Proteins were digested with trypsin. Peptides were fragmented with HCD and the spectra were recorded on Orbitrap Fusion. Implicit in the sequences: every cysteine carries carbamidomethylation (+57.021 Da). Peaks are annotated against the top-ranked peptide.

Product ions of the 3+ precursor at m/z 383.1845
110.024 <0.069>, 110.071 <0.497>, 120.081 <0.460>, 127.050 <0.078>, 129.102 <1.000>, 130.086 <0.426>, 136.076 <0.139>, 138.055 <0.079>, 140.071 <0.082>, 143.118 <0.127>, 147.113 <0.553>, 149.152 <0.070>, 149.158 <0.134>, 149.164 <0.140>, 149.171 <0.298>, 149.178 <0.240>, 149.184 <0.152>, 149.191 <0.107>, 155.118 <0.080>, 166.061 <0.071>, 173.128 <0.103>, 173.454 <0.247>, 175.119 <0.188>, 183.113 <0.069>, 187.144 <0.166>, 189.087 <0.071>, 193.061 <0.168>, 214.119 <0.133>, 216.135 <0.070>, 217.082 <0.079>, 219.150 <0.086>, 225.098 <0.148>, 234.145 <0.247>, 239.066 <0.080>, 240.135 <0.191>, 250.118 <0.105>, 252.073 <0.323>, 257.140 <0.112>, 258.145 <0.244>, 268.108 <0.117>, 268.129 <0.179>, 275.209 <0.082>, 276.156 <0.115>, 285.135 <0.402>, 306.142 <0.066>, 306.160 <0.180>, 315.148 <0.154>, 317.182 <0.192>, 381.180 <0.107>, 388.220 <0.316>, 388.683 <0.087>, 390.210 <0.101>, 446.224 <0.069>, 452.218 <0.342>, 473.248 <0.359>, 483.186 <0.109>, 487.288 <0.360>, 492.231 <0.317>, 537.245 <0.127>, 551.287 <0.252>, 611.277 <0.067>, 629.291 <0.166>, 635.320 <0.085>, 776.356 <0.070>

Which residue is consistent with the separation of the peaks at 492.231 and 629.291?
gap=137.060; residue=histidine (H); residue mass=137.059

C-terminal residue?
K (lysine).

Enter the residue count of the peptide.
Its length is 10 residues.

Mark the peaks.
129.10: y1-H2O, 147.11: y1, 110.07: imm(H), 120.08: imm(F), 130.09: y1-NH3, 492.23: y4, 258.15: y2-H2O, 629.29: y5, 315.15: y5++, 276.16: y2, 483.19: HSEE internal, 388.68: y6++, 776.36: y6, 611.28: y5-H2O, 306.14: y5-H2O++

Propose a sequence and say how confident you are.
NGTVFHSEEK
Estimated confidence: 0.99
Competing matches: n/a

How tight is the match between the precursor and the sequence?
From the calculated m/z, 383.1841, an error of +1.0 ppm follows.

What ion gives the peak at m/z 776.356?
Ion: y6. m/z: 776.356. Corresponds to the last 6 residues (FHSEEK), charge 1+.

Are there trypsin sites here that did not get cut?
Zero missed sites.

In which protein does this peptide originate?
Rubredoxin (rbr, D5RD91), residues 140 to 149.